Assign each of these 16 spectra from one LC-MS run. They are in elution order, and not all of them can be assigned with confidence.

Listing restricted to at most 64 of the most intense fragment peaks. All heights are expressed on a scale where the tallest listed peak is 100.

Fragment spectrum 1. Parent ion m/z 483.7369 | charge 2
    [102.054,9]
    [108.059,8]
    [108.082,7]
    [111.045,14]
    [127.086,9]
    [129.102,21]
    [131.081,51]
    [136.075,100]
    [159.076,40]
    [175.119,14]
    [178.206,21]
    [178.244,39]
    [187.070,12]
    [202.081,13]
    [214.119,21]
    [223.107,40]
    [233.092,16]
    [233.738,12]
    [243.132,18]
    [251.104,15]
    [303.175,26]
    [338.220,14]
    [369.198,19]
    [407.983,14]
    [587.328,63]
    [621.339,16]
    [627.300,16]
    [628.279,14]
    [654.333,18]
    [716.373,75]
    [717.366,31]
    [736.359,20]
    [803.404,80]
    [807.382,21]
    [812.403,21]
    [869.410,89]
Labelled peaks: 175.12 is y1 +R, 303.18 is y3 +GA, 587.33 is y6 +GQV, 716.37 is y7 +E, 803.40 is y8 +S, 251.10 is b2 +YS, 233.09 is b2-H2O, 223.11 is a2, 159.08 is internal EG-CO, 187.07 is internal EG, 102.05 is imm E, 136.08 is imm Y
First choice: YSEGQVGAR, probability 0.90
Monoisotopic mass: 965.4567 Da
Bond coverage: 5 of 8
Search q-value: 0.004
Observed mass: 965.459 Da
Residues the ladder does not order: G4-V6, G7-A8

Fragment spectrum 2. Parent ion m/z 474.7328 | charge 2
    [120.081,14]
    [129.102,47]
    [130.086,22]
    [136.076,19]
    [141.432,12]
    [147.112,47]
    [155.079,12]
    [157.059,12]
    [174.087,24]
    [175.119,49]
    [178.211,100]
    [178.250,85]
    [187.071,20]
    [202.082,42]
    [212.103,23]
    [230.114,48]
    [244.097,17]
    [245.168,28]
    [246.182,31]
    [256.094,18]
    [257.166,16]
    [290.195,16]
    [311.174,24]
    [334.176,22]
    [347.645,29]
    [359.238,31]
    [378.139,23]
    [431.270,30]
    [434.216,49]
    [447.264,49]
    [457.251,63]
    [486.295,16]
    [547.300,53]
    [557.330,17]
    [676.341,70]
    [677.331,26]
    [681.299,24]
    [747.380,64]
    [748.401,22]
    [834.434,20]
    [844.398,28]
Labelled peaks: 175.12 is y1 +R, 434.22 is y4 +AGM, 547.30 is y5 +L, 676.34 is y6 +E, 747.38 is y7 +A, 202.08 is b2 +NS, 256.09 is b3-NH3, 174.09 is a2
First choice: NSAELAGMR, probability 0.90
Monoisotopic mass: 947.4495 Da
Bond coverage: 5 of 8
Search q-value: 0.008
Observed mass: 947.451 Da
Residues the ladder does not order: N1-S2, A6-M8

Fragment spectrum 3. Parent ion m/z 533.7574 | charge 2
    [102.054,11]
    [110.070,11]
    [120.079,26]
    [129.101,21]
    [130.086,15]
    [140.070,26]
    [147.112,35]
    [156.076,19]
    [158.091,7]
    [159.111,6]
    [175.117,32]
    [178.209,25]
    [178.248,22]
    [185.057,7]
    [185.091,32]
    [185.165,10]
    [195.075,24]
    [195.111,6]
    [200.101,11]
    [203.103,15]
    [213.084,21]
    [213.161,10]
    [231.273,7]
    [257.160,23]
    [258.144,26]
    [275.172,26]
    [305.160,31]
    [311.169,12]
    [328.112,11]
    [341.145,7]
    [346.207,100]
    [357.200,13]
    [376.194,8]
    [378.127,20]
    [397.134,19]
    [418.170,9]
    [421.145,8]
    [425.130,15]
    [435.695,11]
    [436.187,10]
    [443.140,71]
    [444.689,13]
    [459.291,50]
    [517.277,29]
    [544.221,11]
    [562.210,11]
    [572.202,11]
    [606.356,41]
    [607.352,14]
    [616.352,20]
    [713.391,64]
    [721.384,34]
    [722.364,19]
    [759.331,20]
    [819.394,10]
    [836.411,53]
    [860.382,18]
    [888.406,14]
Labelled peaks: 147.11 is y1 +K, 275.17 is y2 +Q, 346.21 is y3 +A, 459.29 is y4 +I, 606.36 is y5 +F, 721.38 is y6 +D, 836.41 is y7 +D, 129.10 is y1-H2O, 130.09 is y1-NH3, 257.16 is y2-H2O, 258.14 is y2-NH3, 819.39 is y7-NH3, 213.08 is b2-H2O, 328.11 is b3-H2O, 443.14 is b4-H2O, 102.05 is a1, 203.10 is a2, 200.10 is internal AQ, 378.13 is internal DDF, 120.08 is imm F
First choice: ETDDFIAQK, probability 0.99
Monoisotopic mass: 1065.4979 Da
Bond coverage: 7 of 8
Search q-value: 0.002
Observed mass: 1065.500 Da
Residues the ladder does not order: E1-T2

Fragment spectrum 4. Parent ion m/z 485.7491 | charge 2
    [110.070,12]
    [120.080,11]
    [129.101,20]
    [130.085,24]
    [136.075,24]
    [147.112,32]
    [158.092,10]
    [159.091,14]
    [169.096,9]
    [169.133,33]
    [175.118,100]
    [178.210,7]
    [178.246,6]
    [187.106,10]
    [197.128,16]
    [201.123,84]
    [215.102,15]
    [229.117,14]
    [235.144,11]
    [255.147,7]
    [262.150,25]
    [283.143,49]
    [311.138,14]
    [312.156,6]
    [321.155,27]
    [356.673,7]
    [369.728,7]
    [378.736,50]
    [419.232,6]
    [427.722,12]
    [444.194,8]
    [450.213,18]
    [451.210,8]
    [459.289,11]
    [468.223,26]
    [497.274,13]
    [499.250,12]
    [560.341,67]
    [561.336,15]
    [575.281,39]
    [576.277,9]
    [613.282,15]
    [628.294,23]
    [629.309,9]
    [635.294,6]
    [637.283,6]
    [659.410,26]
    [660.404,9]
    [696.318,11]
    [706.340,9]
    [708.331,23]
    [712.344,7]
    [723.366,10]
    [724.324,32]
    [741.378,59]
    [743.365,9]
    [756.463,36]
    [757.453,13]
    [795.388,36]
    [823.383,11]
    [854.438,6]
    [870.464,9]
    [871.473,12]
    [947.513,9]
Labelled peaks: nothing assigned
First choice: not identified
Observed mass: 969.484 Da

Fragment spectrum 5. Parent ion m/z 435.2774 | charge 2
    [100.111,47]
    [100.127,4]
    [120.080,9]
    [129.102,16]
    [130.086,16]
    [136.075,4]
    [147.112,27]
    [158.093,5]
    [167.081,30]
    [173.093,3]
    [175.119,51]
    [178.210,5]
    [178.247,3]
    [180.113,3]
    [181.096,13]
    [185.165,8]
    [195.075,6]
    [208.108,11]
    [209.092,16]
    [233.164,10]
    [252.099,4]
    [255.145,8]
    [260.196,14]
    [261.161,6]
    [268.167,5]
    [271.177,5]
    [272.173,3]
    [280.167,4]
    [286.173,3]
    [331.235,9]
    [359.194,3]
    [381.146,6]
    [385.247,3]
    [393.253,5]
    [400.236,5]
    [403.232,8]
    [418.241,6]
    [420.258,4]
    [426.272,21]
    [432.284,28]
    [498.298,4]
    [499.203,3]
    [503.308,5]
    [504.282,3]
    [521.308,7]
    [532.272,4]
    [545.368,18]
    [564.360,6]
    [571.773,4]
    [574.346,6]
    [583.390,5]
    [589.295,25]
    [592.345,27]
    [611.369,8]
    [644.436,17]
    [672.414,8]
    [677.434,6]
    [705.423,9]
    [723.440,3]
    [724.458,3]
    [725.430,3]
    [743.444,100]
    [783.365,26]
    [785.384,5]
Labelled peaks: 147.11 is y1 +K, 260.20 is y2 +L, 331.24 is y3 +A, 432.28 is y4 +T, 545.37 is y5 +I, 644.44 is y6 +V, 723.44 is b7, 129.10 is y1-H2O, 130.09 is y1-NH3, 724.46 is y7-NH3, 208.11 is b2-H2O, 209.09 is b2-NH3, 420.26 is b4-H2O, 521.31 is b5-H2O, 592.35 is b6-H2O, 705.42 is b7-H2O, 426.27 is prec-H2O++, 385.25 is internal VITA
First choice: QPVITALK, probability 0.95
Monoisotopic mass: 868.5382 Da
Bond coverage: 6 of 7
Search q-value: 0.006
Observed mass: 868.540 Da
Residues the ladder does not order: Q1-P2

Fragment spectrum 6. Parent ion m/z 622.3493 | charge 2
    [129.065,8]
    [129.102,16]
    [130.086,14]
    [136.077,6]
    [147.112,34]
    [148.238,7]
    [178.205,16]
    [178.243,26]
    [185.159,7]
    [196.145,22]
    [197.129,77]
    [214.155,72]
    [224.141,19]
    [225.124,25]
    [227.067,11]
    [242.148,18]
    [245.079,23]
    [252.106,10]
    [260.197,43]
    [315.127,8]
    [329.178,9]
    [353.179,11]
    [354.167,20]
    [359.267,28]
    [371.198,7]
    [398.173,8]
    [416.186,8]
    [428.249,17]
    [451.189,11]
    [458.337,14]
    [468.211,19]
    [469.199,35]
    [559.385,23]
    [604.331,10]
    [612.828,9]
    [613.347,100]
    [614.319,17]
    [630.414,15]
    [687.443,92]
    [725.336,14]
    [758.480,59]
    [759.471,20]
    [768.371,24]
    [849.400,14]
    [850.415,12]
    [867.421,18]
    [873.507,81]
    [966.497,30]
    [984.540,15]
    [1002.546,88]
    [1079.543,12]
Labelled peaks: 147.11 is y1 +K, 260.20 is y2 +I, 359.27 is y3 +V, 458.34 is y4 +V, 559.39 is y5 +T, 630.41 is y6 +A, 687.44 is y7 +G, 758.48 is y8 +A, 873.51 is y9 +D, 1002.55 is y10 +E, 242.15 is b2 +QL, 371.20 is b3 +E, 129.10 is y1-H2O, 130.09 is y1-NH3, 428.25 is y9-H2O++, 984.54 is y10-H2O, 224.14 is b2-H2O, 225.12 is b2-NH3, 353.18 is b3-H2O, 354.17 is b3-NH3, 468.21 is b4-H2O, 469.20 is b4-NH3, 867.42 is b9-H2O, 966.50 is b10-H2O, 214.16 is a2, 613.35 is prec-H2O++, 129.07 is internal AG, 227.07 is internal ED-H2O, 245.08 is internal ED
First choice: QLEDAGATVVIK, probability 0.98
Monoisotopic mass: 1242.6820 Da
Bond coverage: 10 of 11
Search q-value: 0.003
Observed mass: 1242.684 Da
Residues the ladder does not order: Q1-L2

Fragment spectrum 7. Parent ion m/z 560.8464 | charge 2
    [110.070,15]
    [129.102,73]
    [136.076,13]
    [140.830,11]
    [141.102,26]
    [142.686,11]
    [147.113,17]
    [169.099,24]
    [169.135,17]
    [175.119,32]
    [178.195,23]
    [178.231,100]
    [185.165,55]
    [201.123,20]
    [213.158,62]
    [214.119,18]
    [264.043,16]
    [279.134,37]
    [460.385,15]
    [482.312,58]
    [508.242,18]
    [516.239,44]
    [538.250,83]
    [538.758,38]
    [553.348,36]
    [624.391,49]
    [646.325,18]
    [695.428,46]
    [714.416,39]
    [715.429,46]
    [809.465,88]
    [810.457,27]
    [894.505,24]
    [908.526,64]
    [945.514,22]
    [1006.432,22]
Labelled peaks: 175.12 is y1 +R, 482.31 is y4 +PLP, 553.35 is y5 +A, 624.39 is y6 +A, 695.43 is y7 +A, 809.47 is y8 +N, 908.53 is y9 +V, 213.16 is b2 +VL, 185.17 is a2, 214.12 is internal AAA
First choice: VLVNAAAPLPR, probability 0.99
Monoisotopic mass: 1119.6764 Da
Bond coverage: 7 of 10
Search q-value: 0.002
Observed mass: 1119.678 Da
Residues the ladder does not order: V1-L2, P8-P10

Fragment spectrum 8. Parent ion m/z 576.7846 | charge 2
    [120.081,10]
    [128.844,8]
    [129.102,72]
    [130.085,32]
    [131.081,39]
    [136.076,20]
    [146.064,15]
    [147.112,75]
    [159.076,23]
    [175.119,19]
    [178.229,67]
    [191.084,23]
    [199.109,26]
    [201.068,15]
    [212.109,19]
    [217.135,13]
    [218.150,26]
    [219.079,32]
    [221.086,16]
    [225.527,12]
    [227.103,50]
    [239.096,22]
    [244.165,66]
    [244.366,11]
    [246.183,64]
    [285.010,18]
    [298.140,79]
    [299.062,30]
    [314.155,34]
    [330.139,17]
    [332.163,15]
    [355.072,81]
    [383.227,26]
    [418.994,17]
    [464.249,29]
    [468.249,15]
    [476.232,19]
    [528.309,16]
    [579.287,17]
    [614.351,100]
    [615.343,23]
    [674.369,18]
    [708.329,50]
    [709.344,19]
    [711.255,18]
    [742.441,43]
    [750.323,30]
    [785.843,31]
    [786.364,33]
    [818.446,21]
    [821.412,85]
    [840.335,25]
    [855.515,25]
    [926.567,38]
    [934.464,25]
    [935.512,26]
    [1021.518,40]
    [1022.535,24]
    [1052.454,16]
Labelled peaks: 147.11 is y1 +K, 244.17 is y2 +P, 464.25 is y4 +GY, 1021.52 is y9, 219.08 is b2 +MS, 332.16 is b3 +I, 129.10 is y1-H2O, 130.09 is y1-NH3, 201.07 is b2-H2O, 314.16 is b3-H2O, 191.08 is a2, 136.08 is imm Y
First choice: MSIIEDGYPK, probability 0.99
Monoisotopic mass: 1151.5533 Da
Bond coverage: 6 of 9
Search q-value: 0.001
Observed mass: 1151.555 Da
Residues the ladder does not order: I4-D6, G7-Y8

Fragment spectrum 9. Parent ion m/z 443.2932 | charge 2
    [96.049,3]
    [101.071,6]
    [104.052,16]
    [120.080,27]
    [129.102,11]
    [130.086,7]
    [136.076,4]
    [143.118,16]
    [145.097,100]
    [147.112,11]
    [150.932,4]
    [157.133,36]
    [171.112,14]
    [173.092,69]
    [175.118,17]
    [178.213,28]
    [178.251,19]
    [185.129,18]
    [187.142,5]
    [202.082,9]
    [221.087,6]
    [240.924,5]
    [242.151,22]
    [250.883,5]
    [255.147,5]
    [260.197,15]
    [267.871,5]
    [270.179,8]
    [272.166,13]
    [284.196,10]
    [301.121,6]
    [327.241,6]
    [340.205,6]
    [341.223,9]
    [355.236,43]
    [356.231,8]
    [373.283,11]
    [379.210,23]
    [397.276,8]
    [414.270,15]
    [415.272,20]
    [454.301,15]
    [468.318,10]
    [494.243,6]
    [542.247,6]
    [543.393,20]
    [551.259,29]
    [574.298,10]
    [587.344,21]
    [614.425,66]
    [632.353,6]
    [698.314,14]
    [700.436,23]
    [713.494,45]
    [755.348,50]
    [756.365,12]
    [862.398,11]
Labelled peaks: 147.11 is y1 +K, 260.20 is y2 +I, 373.28 is y3 +L, 543.39 is y5 +VA, 614.43 is y6 +A, 713.49 is y7 +V, 173.09 is b2 +TA, 129.10 is y1-H2O, 130.09 is y1-NH3, 145.10 is a2, 242.15 is internal AVA, 284.20 is internal VAL, 355.24 is internal AVAL
First choice: TAVAVALIK, probability 0.90
Monoisotopic mass: 884.5695 Da
Bond coverage: 6 of 8
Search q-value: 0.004
Observed mass: 884.572 Da
Residues the ladder does not order: T1-A2, V5-A6

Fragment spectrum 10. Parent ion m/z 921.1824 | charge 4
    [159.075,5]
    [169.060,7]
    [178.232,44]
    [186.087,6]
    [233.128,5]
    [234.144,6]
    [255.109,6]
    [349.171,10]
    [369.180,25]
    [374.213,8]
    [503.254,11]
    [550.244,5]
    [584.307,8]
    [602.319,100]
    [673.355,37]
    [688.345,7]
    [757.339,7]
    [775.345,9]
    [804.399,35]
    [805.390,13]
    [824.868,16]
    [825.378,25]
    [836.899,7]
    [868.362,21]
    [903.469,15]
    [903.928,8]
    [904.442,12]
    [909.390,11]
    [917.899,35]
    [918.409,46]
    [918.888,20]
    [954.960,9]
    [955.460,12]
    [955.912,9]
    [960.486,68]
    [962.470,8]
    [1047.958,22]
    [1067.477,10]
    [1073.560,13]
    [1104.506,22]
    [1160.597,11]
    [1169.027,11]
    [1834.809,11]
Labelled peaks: 602.32 is y6, 673.36 is y7 +A, 804.40 is y8 +M, 903.47 is y9 +V, 960.49 is y10 +G, 1073.56 is y11 +I, 1160.60 is y12 +S, 1067.48 is b10, 868.36 is b16++, 1834.81 is b17 +V, 917.90 is b17++, 1047.96 is b19++ +PY, 1104.51 is b20++ +L, 1169.03 is b21++ +E, 584.31 is y6-H2O, 169.06 is b2-H2O, 909.39 is b17-NH3++, 159.08 is a2, 186.09 is internal GQ, 503.25 is internal PYLE
First choice: DAPGETM[Oxidation]HIVMNHDGNVPYLEGQSIGVMAP[Oxidation]GVDAK, probability 0.70; DAPGETMHIVM[Oxidation]NHDGNVPYLEGQSIGVMAP[Oxidation]GVDAK, probability 0.15
The site of the modification is ambiguous.
Observed mass: 3680.700 Da

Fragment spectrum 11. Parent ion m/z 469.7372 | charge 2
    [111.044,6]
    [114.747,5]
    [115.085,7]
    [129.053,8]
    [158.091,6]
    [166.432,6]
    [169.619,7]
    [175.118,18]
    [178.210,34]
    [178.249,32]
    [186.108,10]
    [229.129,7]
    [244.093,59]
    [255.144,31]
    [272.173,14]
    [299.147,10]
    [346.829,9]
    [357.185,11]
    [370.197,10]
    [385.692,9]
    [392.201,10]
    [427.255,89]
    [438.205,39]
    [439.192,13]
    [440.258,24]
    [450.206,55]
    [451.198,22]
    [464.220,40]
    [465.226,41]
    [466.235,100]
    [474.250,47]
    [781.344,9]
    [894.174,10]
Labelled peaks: nothing assigned
First choice: no peptide assigned
Observed mass: 937.460 Da

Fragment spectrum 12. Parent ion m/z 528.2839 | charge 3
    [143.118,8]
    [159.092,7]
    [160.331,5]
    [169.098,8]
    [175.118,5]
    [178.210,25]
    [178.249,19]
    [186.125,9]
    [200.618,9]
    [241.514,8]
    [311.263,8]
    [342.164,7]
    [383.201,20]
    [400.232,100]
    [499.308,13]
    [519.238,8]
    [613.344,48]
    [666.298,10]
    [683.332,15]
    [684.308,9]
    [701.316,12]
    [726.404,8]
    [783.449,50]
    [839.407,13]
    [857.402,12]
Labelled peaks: 175.12 is y1 +R, 400.23 is y4 +PAG, 200.62 is y4++, 499.31 is y5 +V, 613.34 is y6 +N, 783.45 is y8 +GL, 701.32 is b6, 857.40 is b8 +VG, 383.20 is y4-NH3, 684.31 is b6-NH3, 839.41 is b8-H2O, 169.10 is internal PA, 159.09 is imm W
First choice: QEGLSWVGLNVPAGR, probability 0.99
Monoisotopic mass: 1581.8263 Da
Bond coverage: 7 of 14
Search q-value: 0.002
Observed mass: 1581.830 Da
Residues the ladder does not order: Q1-W6, P12-G14

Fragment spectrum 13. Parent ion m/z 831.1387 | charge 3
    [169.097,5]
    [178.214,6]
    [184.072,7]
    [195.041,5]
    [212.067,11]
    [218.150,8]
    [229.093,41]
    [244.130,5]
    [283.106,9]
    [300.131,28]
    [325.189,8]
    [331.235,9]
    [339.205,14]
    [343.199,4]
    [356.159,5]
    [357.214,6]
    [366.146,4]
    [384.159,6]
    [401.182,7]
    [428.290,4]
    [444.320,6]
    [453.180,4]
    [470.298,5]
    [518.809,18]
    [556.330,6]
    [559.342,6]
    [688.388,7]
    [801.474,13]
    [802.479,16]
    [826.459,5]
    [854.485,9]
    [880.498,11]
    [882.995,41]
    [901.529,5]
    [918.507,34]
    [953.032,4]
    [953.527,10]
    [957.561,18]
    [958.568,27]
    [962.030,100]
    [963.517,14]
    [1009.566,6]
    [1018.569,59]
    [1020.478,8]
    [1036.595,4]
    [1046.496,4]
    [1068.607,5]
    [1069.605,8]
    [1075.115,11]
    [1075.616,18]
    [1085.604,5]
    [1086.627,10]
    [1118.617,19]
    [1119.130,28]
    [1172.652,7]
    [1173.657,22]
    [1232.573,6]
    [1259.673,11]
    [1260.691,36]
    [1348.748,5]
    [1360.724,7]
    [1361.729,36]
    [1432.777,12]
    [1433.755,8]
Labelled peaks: 556.33 is y5, 880.50 is y8 +PVQ, 1036.60 is y9 +R, 518.81 is y9++, 854.49 is y16++, 883.00 is y17++ +G, 918.51 is y18++ +A, 962.03 is y19++ +S, 1018.57 is y20++ +L, 1075.12 is y21++ +L, 1118.62 is y22++ +S, 343.20 is b4, 1348.75 is y12-NH3, 953.03 is y19-H2O++, 953.53 is y19-NH3++, 325.19 is b4-H2O, 1009.57 is b12-H2O, 244.13 is internal GVS, 339.21 is internal QPL, 357.21 is internal GVSL, 1075.62 is y21++ M+1
First choice: VGVSLLSAGGSVVLTDRPVQPLNGR, probability 0.90
Monoisotopic mass: 2490.3918 Da
Bond coverage: 10 of 24
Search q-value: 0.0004
Observed mass: 2490.394 Da
Residues the ladder does not order: V1-V3, G10-D16, P18-Q20, P21-R25
Probably co-isolated: NNATSSQGVLEDILAK, charge 2, m/z 830.43; its peaks: 218.15 is y2, 229.09 is b2, 300.13 is b3, 331.24 is y3, 401.18 is b4, 444.32 is y4, 688.39 is y6, 801.47 is y7, 957.56 is y9, 1172.65 is y11

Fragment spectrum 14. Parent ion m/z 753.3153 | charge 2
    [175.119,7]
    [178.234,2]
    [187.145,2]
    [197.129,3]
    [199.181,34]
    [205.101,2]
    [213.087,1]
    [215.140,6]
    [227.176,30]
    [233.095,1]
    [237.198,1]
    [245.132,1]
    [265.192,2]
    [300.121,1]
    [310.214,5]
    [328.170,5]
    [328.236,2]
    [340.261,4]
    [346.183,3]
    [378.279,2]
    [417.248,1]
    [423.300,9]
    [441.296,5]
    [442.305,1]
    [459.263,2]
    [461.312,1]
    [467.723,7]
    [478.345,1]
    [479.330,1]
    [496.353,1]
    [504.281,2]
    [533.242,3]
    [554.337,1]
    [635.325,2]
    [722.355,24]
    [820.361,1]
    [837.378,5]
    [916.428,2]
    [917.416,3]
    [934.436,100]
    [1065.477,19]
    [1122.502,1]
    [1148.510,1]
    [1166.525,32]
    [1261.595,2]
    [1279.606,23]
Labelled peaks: nothing assigned
First choice: no confident match
Observed mass: 1504.616 Da
Part of the spectrum fits: LILTMPDSMSIER, charge 2, m/z 753.39; its peaks: 175.12 is y1, 227.18 is b2, 340.26 is b3, 417.25 is y3, 504.28 is y4, 722.36 is y6, 837.38 is y7, 934.44 is y8, 1065.48 is y9, 1166.53 is y10, 1279.61 is y11

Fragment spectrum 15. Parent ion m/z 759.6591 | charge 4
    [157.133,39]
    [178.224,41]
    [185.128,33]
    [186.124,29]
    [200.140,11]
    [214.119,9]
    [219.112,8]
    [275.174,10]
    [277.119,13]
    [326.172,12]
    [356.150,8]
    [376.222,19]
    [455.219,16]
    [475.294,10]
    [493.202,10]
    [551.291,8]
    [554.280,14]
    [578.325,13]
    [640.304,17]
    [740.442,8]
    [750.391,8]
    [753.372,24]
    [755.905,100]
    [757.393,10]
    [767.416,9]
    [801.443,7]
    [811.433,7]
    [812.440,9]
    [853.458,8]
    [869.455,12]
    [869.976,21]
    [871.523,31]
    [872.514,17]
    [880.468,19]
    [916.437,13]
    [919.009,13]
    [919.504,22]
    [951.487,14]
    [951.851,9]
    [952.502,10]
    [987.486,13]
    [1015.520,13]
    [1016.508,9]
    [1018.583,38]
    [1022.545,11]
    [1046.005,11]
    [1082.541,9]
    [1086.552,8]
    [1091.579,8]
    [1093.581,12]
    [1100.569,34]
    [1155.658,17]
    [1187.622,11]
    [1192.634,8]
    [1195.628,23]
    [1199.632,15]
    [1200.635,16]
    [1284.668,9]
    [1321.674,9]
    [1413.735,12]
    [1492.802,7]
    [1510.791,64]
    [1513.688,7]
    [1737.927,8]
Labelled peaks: 275.17 is y3 +GAK, 376.22 is y4 +T, 475.29 is y5 +V, 871.52 is y9, 1018.58 is y10 +F, 1155.66 is y11 +H, 578.33 is y11++, 1413.74 is y13 +EE, 1510.79 is y14 +P, 755.91 is y14++, 812.44 is y15++ +I, 1737.93 is y16 +N, 869.46 is y16++, 919.01 is y17++ +V, 1195.63 is y22++, 185.13 is b2 +IA, 1100.57 is b10, 1199.63 is b11 +V, 200.14 is y2-H2O, 740.44 is y8-H2O, 1492.80 is y14-H2O, 1082.54 is b10-H2O, 1321.67 is b24-H2O++, 157.13 is a2, 186.12 is internal GK, 214.12 is internal VN, 219.11 is internal AF, 277.12 is internal FE, 493.20 is internal PEEH, 554.28 is internal PIEDV, 919.50 is y17++ M+1, 1200.64 is b11 M+1
First choice: IAFEGKPIEDVVNIPEEHFLPSVVTGAK, probability 0.99
Monoisotopic mass: 3034.6015 Da
Bond coverage: 14 of 27
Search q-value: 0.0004
Observed mass: 3034.607 Da
Residues the ladder does not order: I1-A2, F3-K6, P7-D10, L20-V23, G26-K28

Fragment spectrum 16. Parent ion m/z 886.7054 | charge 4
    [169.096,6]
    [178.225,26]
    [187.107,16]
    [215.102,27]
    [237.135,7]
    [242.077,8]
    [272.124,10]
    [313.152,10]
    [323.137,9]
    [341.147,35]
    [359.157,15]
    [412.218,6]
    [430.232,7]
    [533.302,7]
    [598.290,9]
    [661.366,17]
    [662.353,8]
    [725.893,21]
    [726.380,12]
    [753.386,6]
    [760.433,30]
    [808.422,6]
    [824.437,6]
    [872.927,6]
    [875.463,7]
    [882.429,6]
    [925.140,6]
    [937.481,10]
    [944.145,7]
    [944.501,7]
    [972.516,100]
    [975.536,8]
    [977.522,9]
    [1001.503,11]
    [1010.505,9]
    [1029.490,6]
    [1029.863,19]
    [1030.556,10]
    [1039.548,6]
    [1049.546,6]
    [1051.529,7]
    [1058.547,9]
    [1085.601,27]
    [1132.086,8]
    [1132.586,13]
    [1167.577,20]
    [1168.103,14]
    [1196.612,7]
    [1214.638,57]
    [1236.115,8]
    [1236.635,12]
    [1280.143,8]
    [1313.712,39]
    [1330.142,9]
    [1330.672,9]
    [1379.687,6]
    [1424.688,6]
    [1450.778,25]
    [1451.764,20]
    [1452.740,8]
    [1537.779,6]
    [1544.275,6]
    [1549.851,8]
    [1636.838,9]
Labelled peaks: 533.30 is y5, 661.37 is y7 +GA, 760.43 is y8 +V, 875.46 is y9 +D, 972.52 is y10 +P, 1085.60 is y11 +L, 1214.64 is y12 +E, 1313.71 is y13 +V, 1450.78 is y14 +H, 725.89 is y14++, 1549.85 is y15 +V, 1132.09 is y22++, 1236.12 is y24++ +HA, 824.44 is y24+++, 1636.84 is y33++, 215.10 is b2 +VD, 272.12 is b3 +G, 359.16 is b4 +S, 1196.61 is y12-H2O, 1030.56 is y20-NH3++, 341.15 is b4-H2O, 598.29 is b7-H2O, 187.11 is a2, 237.14 is internal VH, 1132.59 is y22++ M+1
First choice: VDGSVGTVGITSHAADELGDIVHVELPDVGASVTAR, probability 0.90
Monoisotopic mass: 3542.7853 Da
Bond coverage: 15 of 35
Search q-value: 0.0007
Observed mass: 3542.792 Da
Residues the ladder does not order: V1-D2, V5-S12, H13-A14, A15-I21, G30-A31, S32-R36

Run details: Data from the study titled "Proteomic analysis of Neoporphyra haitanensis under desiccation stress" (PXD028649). Sample from Pyropia haitanensis. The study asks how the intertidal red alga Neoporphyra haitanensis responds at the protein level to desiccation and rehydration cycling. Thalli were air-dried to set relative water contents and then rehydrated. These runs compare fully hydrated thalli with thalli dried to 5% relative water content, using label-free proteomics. Freeze-dried thalli lysed in SDT buffer, acetone-precipitated, trypsin-digested, desalted; peptides fractionated and analysed by nano-LC (Easy-nLC 1200, PepMap C18) MS/MS on an Orbitrap Fusion Lumos; label-free quantification. Sample details: material: thalli; treatment: desiccation to 5% relative water content. Proteins were subjected to digestion with trypsin. Note that the data were acquired on Orbitrap Fusion Lumos with HCD fragmentation.